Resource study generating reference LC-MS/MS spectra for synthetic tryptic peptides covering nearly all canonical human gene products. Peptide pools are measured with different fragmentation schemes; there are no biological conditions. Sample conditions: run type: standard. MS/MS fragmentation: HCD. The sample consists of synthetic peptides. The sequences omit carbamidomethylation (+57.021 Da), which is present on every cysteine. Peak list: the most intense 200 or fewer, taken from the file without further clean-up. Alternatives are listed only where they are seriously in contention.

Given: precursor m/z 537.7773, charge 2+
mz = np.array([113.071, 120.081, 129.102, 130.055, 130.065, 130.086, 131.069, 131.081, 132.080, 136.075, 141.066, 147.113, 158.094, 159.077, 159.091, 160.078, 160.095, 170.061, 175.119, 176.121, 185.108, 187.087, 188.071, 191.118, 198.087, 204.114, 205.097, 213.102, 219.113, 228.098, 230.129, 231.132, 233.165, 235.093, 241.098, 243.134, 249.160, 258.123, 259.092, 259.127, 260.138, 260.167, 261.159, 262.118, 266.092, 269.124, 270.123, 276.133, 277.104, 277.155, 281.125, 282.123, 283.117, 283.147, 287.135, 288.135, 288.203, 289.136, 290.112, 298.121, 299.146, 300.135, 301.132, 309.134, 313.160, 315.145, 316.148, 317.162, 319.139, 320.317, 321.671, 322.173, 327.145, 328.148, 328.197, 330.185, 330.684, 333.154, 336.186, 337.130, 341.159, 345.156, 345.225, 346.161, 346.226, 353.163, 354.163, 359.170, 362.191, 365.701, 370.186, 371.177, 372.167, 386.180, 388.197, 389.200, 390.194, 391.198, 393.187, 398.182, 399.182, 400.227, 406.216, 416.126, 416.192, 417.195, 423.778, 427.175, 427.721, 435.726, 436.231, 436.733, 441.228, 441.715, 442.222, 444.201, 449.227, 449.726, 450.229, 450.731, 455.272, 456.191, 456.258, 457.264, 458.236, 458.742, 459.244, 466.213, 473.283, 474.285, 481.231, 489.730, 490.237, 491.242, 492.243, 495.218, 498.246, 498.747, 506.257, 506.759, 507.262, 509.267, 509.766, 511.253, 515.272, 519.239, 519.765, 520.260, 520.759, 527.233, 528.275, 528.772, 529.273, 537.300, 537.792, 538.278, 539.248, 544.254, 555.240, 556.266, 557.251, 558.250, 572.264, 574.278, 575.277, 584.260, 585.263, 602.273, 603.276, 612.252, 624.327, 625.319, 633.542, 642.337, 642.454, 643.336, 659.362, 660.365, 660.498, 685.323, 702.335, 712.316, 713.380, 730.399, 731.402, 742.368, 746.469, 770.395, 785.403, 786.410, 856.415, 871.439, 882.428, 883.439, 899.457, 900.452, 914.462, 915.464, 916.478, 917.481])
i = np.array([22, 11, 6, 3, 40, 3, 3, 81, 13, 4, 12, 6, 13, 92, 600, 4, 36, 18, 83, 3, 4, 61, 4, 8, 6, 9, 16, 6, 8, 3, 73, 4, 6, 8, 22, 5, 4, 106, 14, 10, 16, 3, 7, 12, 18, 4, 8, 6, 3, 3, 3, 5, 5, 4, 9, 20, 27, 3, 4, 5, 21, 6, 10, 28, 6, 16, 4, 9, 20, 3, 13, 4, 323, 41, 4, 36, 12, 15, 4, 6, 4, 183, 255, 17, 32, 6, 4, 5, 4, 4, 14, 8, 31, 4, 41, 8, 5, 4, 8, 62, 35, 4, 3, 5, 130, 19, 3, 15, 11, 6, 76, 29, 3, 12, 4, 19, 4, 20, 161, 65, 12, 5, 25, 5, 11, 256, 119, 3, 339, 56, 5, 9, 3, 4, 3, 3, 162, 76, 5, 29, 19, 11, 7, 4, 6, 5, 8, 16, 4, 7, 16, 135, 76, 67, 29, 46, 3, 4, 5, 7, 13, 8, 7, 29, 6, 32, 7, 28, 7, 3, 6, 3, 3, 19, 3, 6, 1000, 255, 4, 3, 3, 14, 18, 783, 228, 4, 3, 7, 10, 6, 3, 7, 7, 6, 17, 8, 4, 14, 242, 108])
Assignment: GTWAWQGLR - 99%
Mods: none
Mass error: -0.6 ppm
Share of listed intensity explained: 82%
Bond coverage: 8 of 8
Precursor neutral mass: 1073.540 Da
Assigned peaks: 659.362 [y5] | 730.399 [y6] | 159.091 [imm. W] | 473.283 [y4] | 327.145 [b3-H2O] | 458.742 [y7^2] | 660.365 [y5 isotope] | 345.225 [y3] | 916.478 [y7] | 731.402 [y6 isotope] | 345.156 [b3] | 450.229 [y7-NH3^2] | 528.772 [prec-H2O^2] | 416.192 [b4] | 459.244 [y7^2 isotope] | 917.481 [y7 isotope] | 258.123 [int. WA] | 159.077 [b2] | 175.119 [y1] | 131.081 [a2] | 529.273 [prec-H2O^2 isotope] | 230.129 [int. WA-CO] | 450.731 [y7-NH3^2 isotope] | 398.182 [b4-H2O] | 474.285 [y4 isotope] | 328.148 [b3-H2O isotope] | 388.197 [a4] | 330.185 [y5^2] | 160.095 [imm. W isotope] | 399.182 [b4-H2O isotope] | 346.226 [y3 isotope] | 584.260 [b5-H2O] | 372.167 [int. WQG] | 574.278 [a5] | 602.273 [b5] | 288.203 [y2] | 456.258 [y4-NH3] | 288.135 [int. TW] | 642.337 [y5-NH3] | 444.201 [int. WAW] | 417.195 [b4 isotope] | 899.457 [y7-NH3] | 346.161 [b3 isotope] | 315.145 [int. WQ] | 260.138 [int. TW-CO] | 712.316 [b6-H2O] | 158.094 [y1-NH3] | 321.671 [y5-NH3^2] | 330.684 [y5^2 isotope] | 455.272 [y4-H2O] | 141.066 [b2-H2O] | 509.267 [y8^2] | 259.127 [int. WA isotope] | 317.162 [a3] | 389.200 [a4 isotope] | 900.452 [y7-NH3 isotope] | 270.123 [int. TW-H2O] | 603.276 [b5 isotope] | 585.263 [b5-H2O isotope] | 572.264 [int. WAWQ] | 882.428 [b8-H2O] | 509.766 [y8^2 isotope] | 575.277 [a5 isotope] | 643.336 [y5-NH3 isotope] | 883.439 [b8-H2O isotope] | 359.170 [int. TWA] | 457.264 [y4-NH3 isotope] | 386.180 [int. AWQ] | 231.132 [int. WA-CO isotope] | 322.173 [y5-NH3^2 isotope] | 365.701 [y6^2] | 160.078 [b2 isotope] | 316.148 [int. WQ isotope] | 341.159 [int. TWA-H2O] | 328.197 [y3-NH3] | 176.121 [y1 isotope] | 289.136 [int. TW isotope]